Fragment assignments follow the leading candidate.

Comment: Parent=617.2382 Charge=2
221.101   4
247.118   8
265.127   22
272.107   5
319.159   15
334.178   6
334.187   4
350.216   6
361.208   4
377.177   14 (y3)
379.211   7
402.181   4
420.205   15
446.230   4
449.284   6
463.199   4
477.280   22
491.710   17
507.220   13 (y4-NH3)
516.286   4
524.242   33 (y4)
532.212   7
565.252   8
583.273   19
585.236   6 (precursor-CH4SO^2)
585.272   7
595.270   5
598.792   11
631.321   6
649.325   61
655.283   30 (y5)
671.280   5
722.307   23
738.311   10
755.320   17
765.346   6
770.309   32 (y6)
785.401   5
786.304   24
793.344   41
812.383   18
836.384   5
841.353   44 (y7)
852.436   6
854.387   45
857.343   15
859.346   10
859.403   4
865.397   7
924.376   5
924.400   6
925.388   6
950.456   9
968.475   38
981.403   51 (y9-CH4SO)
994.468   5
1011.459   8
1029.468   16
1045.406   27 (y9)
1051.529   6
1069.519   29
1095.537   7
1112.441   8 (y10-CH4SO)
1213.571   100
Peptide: GMGM[Oxidation]ADMFSDR
Confidence: 80%
Also possible: GMGMADM[Oxidation]FSDR, probability 20%

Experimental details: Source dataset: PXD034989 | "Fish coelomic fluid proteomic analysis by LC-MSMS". Proteins were subjected to digestion with trypsin. The data come from timsTOF Pro.